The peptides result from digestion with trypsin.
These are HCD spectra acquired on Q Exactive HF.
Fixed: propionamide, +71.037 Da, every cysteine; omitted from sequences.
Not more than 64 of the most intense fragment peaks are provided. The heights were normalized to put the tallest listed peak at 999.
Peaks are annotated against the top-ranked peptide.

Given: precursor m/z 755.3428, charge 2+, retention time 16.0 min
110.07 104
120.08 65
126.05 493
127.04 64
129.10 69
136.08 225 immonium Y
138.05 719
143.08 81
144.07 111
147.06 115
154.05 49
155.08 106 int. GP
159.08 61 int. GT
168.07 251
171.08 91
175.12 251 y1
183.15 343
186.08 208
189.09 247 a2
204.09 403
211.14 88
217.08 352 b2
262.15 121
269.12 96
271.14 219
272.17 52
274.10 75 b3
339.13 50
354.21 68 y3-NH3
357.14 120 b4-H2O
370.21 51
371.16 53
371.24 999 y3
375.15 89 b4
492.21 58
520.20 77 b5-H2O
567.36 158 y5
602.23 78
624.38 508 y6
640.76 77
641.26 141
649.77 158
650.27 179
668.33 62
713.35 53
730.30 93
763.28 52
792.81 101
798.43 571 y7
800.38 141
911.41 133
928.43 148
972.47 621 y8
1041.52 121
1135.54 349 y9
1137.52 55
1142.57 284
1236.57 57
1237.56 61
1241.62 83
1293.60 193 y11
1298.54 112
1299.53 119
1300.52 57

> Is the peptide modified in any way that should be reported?
No, there is none to report.

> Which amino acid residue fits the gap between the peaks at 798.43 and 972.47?
The gap amounts to 174.04; the matching residue is cysteine (C) with propionamide at residue mass 174.05.

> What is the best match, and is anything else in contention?
SEGTYCCGPVPVR [confident]